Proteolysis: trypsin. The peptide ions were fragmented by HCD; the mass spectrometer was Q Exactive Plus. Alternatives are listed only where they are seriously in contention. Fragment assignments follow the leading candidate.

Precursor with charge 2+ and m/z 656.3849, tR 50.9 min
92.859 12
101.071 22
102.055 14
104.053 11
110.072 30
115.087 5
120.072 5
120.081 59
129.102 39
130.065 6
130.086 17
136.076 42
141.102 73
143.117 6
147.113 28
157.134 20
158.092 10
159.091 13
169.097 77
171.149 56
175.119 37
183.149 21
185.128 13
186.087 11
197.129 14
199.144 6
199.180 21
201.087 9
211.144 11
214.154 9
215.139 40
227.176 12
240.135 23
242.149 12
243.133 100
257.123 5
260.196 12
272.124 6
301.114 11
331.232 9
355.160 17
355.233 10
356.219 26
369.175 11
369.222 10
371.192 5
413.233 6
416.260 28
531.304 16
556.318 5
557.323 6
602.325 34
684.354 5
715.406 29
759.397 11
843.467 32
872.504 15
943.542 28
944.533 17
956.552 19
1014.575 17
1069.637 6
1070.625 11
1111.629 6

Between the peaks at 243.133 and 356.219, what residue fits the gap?
A difference of 113.086 is observed; it matches leucine or isoleucine (L/I), residue mass 113.084.

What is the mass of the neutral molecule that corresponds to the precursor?
1310.755 Da, which is the difference m/z − 1.00728 multiplied by 2.

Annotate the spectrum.
175.119: y1+ +R | 416.260: y4+ +AVA | 602.325: y6+ +AD | 715.406: y7+ +I | 843.467: y8+ +Q | 956.552: y9+ +L | 1069.637: y10+ +I | 243.133: b2+ +LE | 356.219: b3+ +I | 158.092: y1-NH3+ | 413.233: y8-H2O++ | 215.139: a2+ | 242.149: int(AVA) | 355.233: int(ILQ) | 371.192: int(IADA) | 101.071: immonium Q | 102.055: immonium E

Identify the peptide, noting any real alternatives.
LEILQIADAVAR
Conf.: 0.99

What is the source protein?
Transcription termination/antitermination protein NusA (nusA, A0A9W6LQN5, Methylocystis echinoides), residues 8 to 19.

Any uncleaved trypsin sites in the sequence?
Zero.

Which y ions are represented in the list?
y1, y4, y6, y7, y8, y9 and y10.

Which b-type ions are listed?
b2 and b3.